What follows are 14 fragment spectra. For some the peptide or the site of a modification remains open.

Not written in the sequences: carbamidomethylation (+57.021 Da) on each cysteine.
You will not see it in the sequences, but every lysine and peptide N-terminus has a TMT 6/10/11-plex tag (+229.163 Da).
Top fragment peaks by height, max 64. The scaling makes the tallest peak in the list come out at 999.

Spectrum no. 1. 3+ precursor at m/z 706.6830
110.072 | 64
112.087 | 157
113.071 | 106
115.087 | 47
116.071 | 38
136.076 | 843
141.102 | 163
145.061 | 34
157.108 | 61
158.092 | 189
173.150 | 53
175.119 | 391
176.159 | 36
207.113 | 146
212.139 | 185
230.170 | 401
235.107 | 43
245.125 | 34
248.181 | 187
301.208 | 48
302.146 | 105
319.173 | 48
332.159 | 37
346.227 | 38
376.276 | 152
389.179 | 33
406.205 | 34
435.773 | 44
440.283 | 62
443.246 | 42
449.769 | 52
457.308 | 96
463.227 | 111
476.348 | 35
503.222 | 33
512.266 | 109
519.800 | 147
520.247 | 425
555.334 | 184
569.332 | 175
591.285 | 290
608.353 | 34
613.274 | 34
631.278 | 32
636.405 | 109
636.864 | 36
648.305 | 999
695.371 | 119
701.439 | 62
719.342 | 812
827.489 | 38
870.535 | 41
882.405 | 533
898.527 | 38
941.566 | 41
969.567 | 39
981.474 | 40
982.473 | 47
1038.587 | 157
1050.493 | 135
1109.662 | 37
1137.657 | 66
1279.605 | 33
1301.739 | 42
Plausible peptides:
#1 ARPVSSAAS[Phospho]VYAGAGGSGSR as its M+1 isotope (99%)
Modifications: phosphorylation on S9
Bonds covered: 15 of 19
Annotated peaks: 112.09 R-NH3 immonium; 136.08 Y immonium; 145.06 int(GS); 157.11 y1-H2O; 158.09 y1-NH3; 175.12 y1; 207.11 int(YA-CO); 230.17 cleaved tag; 235.11 int(YA); 245.13 y2-NH3; 301.21 b1; 302.15 y3-NH3; 319.17 y3; 389.18 y4-NH3; 406.21 y4; 440.28 b2-NH3; 449.77 b7 2+; 457.31 b2; 463.23 y5; 503.22 y6-NH3; 519.80 b9-H3PO4 2+; 520.25 y6; 569.33 b10-H3PO4 2+; 591.29 y7; 631.28 y8-NH3; 636.41 b4-NH3; 648.31 y8; 719.34 y9; 827.49 b6; 870.54 a7; 882.41 y10; 898.53 b7; 941.57 a8; 969.57 b8; 981.47 y11; 982.47 y11 M+1; 1038.59 b9-H3PO4; 1050.49 y12-H3PO4; 1137.66 b10-H3PO4; 1279.61 y15-H3PO4

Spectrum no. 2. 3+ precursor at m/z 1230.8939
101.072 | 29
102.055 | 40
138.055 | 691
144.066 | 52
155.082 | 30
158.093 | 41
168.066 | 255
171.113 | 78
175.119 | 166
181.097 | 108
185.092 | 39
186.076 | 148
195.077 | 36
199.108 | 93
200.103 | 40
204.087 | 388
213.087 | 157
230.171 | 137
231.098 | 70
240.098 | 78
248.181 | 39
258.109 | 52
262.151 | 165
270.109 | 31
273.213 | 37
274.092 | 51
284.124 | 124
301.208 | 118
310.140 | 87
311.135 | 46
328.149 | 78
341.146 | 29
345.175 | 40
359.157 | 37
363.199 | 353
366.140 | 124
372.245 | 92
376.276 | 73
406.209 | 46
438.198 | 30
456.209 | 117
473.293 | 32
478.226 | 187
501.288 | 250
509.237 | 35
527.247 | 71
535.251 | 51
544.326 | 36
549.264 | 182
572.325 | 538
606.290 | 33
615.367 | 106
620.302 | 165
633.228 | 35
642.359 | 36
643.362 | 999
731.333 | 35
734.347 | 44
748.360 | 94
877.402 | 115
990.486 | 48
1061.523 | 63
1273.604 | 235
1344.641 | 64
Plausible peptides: unassigned

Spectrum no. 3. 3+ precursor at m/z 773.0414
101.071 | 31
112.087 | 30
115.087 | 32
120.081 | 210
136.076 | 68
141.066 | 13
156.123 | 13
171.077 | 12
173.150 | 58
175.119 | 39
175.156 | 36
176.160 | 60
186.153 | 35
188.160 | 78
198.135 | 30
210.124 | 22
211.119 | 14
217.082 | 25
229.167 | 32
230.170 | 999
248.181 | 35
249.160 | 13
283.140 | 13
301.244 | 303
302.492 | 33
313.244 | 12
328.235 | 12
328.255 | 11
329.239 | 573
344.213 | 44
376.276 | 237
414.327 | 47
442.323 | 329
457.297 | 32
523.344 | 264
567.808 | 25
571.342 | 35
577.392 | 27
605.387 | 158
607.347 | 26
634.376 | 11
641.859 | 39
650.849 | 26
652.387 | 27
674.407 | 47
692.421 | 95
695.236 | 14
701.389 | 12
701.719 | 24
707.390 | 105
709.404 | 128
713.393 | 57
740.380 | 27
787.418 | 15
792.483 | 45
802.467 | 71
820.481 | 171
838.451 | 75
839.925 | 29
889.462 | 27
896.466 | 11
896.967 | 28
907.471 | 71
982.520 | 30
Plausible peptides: no confident match

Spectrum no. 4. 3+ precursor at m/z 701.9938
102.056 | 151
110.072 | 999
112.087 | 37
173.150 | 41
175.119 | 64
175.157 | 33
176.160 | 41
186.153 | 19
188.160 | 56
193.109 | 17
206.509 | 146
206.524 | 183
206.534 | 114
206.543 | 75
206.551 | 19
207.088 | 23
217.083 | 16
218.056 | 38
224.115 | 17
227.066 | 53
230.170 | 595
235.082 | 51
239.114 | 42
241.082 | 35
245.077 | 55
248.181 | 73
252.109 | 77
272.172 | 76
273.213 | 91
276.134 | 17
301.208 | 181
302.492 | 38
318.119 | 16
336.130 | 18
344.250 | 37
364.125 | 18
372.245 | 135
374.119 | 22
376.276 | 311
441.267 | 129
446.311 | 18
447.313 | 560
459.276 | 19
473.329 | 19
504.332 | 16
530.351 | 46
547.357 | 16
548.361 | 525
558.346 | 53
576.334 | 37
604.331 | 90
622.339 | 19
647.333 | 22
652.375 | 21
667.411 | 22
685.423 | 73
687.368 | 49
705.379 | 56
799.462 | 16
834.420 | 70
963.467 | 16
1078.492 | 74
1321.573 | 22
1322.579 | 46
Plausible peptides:
#1 AASYT[Phospho]EEDENHTAK (90%)
#2 AAS[Phospho]YTEEDENHTAK (10%)
Same sequence; the site is what is uncertain.
Modifications: phosphorylation on T5
Error: +1.5 ppm
Bonds covered: 9 of 13
Annotated peaks under the best match: 102.06 E immonium; 110.07 H immonium; 217.08 int(ED-CO); 224.12 int(NH-CO); 227.07 int(ED-H2O); 230.17 cleaved tag; 239.11 int(HT); 245.08 int(ED); 252.11 int(NH); 273.21 a1; 301.21 b1; 344.25 a2; 372.25 b2; 374.12 int(EED); 376.28 y1; 441.27 b3-H2O; 447.31 y2; 459.28 b3; 530.35 y3-H2O; 548.36 y3; 604.33 b4-H2O; 622.34 b4; 667.41 y4-H2O; 685.42 y4; 705.38 b5-H3PO4; 799.46 y5; 834.42 b6-H3PO4; 963.47 b7-H3PO4; 1078.49 b8-H3PO4; 1321.57 b10-H3PO4

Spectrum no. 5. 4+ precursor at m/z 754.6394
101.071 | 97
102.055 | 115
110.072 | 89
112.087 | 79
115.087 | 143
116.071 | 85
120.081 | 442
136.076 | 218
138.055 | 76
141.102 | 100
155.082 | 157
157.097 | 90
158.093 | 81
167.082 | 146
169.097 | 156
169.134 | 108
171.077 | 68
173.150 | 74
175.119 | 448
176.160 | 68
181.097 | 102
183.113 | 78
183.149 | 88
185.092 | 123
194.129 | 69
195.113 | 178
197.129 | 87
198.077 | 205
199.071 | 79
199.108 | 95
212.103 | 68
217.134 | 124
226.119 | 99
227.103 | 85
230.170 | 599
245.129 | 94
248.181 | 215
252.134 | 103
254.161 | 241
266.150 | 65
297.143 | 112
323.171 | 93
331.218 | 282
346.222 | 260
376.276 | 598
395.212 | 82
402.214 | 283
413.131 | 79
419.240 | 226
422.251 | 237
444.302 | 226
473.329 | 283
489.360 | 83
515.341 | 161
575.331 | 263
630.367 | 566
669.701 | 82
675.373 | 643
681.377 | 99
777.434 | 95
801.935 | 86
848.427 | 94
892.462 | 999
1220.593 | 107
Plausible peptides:
#1 TLADFDPRVS[Phospho]IRLPSTSGSEGVPFR as its M+2 isotope (90%)
Modifications: phosphorylation on S10
Bonds covered: 12 of 24
Annotated peaks: 102.06 E immonium; 112.09 R-NH3 immonium; 120.08 F immonium; 158.09 y1-NH3; 175.12 y1; 230.17 cleaved tag; 331.22 b1; 402.21 y3-NH3; 419.24 y3; 444.30 b2; 515.34 b3; 575.33 y5; 630.37 b4; 777.43 b5; 801.94 y15 2+; 848.43 y8; 892.46 b6; 1220.59 y12

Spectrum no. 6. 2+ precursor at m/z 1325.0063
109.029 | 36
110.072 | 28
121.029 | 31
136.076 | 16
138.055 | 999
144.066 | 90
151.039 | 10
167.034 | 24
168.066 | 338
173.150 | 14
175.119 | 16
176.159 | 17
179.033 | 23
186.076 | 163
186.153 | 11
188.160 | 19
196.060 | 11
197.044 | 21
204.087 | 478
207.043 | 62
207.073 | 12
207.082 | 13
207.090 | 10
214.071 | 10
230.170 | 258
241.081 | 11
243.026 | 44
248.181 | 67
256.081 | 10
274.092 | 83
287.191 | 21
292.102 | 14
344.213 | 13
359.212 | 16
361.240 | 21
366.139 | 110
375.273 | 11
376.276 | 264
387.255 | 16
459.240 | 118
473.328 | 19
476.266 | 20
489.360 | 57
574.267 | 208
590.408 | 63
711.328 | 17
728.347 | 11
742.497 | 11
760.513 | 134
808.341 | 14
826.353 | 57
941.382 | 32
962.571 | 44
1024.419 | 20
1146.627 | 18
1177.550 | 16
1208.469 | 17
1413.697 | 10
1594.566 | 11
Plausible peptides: unassigned

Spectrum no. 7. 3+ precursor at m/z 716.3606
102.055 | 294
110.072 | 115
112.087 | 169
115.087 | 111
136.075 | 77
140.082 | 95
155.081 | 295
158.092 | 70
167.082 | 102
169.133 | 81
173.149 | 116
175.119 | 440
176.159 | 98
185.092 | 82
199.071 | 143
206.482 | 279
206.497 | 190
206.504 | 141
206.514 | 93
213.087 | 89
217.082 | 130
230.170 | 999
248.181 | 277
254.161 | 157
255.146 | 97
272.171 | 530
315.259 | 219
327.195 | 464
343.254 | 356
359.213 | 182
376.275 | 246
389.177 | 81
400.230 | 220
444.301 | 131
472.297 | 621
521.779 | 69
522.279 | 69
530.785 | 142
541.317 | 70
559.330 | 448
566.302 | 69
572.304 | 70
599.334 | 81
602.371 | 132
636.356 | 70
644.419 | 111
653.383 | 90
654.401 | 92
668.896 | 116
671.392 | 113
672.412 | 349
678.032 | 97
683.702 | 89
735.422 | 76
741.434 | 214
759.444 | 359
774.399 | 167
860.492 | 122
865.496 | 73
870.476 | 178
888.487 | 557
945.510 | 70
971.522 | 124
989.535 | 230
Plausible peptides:
#1 LESLSETPGPSS[Phospho]PRQPR (95%)
Modifications: phosphorylation on S12
Error: -1.1 ppm
Bonds covered: 11 of 16
Annotated peaks: 102.06 E immonium; 112.09 R-NH3 immonium; 155.08 int(PG); 158.09 y1-NH3; 167.08 int(PS-H2O); 175.12 y1; 185.09 int(PS); 199.07 int(ES-H2O); 217.08 int(ES); 230.17 cleaved tag; 254.16 y2-H2O; 255.15 y2-NH3; 272.17 y2; 315.26 a1; 327.20 y5 2+; 343.25 b1; 400.23 y3; 444.30 a2; 472.30 b2; 530.79 y10-H3PO4 2+; 541.32 b3-H2O; 559.33 b3; 636.36 y5-NH3; 644.42 a4; 653.38 y5; 654.40 b4-H2O; 672.41 b4; 683.70 prec-H3PO4 3+; 741.43 b5-H2O; 759.44 b5; 860.49 a6; 870.48 b6-H2O; 888.49 b6; 971.52 b7-H2O; 989.54 b7

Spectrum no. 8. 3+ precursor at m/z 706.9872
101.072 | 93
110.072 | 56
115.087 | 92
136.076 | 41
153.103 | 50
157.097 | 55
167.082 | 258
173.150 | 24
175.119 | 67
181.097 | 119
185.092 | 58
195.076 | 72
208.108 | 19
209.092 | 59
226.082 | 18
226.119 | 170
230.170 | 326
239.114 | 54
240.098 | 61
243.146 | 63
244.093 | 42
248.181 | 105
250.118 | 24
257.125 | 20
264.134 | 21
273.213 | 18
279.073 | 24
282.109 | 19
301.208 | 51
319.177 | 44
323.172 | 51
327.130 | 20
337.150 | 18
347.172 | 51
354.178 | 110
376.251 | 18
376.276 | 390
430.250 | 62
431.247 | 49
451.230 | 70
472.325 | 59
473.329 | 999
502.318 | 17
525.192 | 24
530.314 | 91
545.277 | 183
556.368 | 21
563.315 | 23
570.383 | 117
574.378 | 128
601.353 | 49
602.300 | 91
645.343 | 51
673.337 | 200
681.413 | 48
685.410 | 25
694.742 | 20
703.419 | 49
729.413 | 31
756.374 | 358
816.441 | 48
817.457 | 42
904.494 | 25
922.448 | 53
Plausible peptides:
#1 AEDGAT[Phospho]PS[Phospho]PSNETPK (95%)
Modifications: phosphorylation on T6 and phosphorylation on S8
Error: +3.4 ppm
Bonds covered: 11 of 14
Annotated peaks: 157.10 int(PS-CO); 167.08 int(PS-H2O); 185.09 int(PS); 226.08 int(NE-H2O); 230.17 cleaved tag; 244.09 int(NE); 273.21 a1; 279.07 int(T[Phospho]P); 301.21 b1; 376.28 y1; 430.25 b2; 473.33 y2; 545.28 b3; 556.37 y3-H2O; 574.38 y3; 602.30 b4; 645.34 a5; 673.34 b5; 685.41 y4-H2O; 703.42 y4; 756.37 b6-H3PO4; 817.46 y5; 904.49 y6

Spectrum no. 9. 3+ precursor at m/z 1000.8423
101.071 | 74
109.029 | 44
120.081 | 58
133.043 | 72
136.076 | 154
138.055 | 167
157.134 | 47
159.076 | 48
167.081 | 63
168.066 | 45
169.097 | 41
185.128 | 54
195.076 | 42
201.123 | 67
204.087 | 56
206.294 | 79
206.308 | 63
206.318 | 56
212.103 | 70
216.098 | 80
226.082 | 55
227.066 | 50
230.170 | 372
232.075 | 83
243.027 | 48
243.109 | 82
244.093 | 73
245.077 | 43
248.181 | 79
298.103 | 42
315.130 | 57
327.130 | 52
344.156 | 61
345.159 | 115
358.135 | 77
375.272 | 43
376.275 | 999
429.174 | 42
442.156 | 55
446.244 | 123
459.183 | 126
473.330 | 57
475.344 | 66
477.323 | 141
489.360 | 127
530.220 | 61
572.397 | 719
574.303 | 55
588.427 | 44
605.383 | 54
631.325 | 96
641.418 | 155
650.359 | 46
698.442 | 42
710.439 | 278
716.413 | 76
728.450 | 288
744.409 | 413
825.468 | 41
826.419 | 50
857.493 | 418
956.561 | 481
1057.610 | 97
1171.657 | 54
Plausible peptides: no reliable match

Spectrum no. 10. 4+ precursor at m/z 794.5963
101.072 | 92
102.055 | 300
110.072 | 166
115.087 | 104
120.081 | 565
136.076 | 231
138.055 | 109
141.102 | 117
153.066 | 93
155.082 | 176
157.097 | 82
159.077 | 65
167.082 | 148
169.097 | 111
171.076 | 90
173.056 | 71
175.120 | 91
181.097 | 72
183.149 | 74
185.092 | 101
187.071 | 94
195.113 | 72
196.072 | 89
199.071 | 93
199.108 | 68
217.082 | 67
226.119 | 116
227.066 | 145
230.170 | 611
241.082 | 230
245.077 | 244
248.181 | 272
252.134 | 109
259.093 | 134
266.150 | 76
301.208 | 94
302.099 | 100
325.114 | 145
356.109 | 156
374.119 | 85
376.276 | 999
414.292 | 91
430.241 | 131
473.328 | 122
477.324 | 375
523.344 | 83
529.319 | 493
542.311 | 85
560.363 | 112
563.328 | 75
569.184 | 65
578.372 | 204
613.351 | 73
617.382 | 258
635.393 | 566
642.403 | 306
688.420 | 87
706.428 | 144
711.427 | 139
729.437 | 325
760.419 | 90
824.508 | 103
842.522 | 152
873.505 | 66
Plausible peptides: unknown

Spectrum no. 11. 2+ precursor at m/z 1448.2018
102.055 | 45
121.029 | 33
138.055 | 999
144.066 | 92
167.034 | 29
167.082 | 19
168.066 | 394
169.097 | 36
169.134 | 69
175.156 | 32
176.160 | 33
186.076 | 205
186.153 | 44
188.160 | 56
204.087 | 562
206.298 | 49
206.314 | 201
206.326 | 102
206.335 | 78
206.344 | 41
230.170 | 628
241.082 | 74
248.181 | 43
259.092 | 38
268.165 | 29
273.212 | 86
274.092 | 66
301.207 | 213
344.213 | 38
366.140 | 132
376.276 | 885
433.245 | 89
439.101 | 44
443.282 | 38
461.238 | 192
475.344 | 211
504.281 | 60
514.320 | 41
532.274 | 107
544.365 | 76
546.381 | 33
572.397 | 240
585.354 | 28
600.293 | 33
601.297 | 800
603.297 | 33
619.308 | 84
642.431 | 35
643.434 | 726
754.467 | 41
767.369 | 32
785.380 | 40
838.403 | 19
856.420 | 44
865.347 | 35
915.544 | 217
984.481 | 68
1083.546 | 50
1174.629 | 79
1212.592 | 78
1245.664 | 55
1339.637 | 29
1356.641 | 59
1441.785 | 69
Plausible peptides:
#1 ACAS[Phospho]PSAQVEGSPVAGSDGSQPAVK (75%)
#2 ACASPS[Phospho]AQVEGSPVAGSDGSQPAVK (20%)
Same sequence; the site is what is uncertain.
Annotated peaks under the best match: 102.06 E immonium; 169.10 int(PA); 230.17 cleaved tag; 268.17 int(PVA); 273.21 a1; 301.21 b1; 376.28 y1; 433.25 a2; 461.24 b2; 475.34 y2; 504.28 a3; 532.27 b3; 546.38 y3; 601.30 b4-H3PO4; 643.43 y4; 754.47 y5-NH3; 785.38 b6-H3PO4; 856.42 b7-H3PO4; 865.35 b6-H2O; 915.54 y7; 984.48 b8-H3PO4; 1083.55 b9-H3PO4; 1174.63 y10; 1212.59 b10-H3PO4; 1245.66 y11; 1356.64 b12-H3PO4; 1441.79 y13

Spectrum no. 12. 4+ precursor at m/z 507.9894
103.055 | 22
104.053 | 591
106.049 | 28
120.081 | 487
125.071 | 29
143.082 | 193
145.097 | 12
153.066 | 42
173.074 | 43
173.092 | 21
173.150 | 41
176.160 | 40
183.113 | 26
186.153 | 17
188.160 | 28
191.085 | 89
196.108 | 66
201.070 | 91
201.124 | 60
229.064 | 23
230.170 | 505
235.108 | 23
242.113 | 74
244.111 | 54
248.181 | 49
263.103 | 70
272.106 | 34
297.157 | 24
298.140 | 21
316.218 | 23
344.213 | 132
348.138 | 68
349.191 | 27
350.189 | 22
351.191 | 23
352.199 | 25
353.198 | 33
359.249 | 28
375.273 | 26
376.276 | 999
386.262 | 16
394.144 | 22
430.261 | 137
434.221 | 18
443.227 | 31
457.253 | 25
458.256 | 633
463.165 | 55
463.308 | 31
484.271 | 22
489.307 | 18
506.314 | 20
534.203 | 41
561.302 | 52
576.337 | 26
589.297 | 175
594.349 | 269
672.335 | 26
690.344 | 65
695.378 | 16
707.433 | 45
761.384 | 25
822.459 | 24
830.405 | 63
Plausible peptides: unknown

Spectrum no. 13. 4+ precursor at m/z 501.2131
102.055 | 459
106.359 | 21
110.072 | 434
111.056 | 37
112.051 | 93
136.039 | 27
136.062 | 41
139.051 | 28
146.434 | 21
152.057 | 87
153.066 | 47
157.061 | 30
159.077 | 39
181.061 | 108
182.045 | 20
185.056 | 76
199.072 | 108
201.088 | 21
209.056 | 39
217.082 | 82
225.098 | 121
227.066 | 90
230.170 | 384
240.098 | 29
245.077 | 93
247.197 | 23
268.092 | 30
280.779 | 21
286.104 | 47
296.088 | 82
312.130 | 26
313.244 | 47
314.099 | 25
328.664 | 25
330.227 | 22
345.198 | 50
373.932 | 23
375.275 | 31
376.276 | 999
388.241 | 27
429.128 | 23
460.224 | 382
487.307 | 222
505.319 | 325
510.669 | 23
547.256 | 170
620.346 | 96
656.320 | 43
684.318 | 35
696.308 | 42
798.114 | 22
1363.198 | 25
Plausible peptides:
#1 DDSHS[Phospho]AEDSEDEK (65%)
#2 DDSHSAEDS[Phospho]EDEK (30%)
Same sequence; the site is what is uncertain.
Annotated peaks under the best match: 102.06 E immonium; 110.07 H immonium; 199.07 int(SE-H2O); 201.09 int(AE); 217.08 int(SE); 225.10 int(SH); 227.07 int(ED-H2O); 230.17 cleaved tag; 245.08 int(ED); 345.20 b1; 376.28 y1; 460.22 b2; 487.31 y2-H2O; 505.32 y2; 547.26 b3; 620.35 y3; 656.32 a4; 684.32 b4

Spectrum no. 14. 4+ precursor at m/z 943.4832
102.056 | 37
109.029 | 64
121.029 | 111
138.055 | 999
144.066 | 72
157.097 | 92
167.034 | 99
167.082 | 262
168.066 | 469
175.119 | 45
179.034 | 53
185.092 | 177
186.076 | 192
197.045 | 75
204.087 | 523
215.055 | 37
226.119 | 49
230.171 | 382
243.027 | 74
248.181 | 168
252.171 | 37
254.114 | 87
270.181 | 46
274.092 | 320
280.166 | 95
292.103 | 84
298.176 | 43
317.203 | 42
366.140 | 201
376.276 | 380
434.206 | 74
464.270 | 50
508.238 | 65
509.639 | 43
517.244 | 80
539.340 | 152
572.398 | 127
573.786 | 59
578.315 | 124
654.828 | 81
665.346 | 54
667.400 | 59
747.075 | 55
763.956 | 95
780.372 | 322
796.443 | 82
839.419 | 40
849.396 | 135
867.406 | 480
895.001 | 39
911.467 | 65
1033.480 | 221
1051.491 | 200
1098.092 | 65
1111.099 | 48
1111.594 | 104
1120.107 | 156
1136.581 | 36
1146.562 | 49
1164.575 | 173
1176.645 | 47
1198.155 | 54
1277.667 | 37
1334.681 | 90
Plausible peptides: no confident match

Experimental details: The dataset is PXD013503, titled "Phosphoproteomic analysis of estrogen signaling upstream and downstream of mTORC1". Derived from Homo sapiens. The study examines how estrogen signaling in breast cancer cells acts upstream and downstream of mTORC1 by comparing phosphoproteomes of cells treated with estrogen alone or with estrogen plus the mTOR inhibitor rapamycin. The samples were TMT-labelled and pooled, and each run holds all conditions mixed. Analysis was carried out on Q Exactive.